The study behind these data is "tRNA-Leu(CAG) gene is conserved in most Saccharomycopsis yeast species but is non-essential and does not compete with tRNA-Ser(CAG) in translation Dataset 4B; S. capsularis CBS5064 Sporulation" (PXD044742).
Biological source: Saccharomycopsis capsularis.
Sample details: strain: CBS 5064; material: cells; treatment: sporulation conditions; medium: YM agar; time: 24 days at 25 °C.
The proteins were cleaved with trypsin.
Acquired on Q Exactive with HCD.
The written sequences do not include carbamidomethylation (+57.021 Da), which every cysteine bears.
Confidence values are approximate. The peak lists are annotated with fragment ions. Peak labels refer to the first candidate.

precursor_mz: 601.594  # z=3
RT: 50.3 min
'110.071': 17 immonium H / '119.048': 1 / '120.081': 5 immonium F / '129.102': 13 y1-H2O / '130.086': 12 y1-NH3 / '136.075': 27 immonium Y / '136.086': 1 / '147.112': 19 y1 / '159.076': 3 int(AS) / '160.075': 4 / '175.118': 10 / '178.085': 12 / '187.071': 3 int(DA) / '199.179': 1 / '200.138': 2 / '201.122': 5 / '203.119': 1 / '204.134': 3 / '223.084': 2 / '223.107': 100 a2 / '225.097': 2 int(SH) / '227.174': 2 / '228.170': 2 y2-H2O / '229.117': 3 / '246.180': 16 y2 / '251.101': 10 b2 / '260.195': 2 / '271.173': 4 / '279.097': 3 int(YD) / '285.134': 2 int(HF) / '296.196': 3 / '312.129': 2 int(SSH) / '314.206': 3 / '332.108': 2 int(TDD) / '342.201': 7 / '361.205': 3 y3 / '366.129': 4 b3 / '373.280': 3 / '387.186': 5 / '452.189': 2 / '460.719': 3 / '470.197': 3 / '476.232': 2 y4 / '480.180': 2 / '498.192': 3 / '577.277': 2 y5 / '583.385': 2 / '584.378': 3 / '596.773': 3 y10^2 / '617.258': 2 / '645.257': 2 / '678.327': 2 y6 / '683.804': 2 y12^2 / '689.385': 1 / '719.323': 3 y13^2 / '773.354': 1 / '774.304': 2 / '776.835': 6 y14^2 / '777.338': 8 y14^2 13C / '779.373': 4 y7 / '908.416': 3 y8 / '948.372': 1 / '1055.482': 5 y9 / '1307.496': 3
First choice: SYDASSHFETTTDDVK
Posterior probability: 0.99
Runners-up: n/a
PTMs: none
Calculated monoisotopic mass: 1801.7643 Da
Cleavages seen: 13 of 15
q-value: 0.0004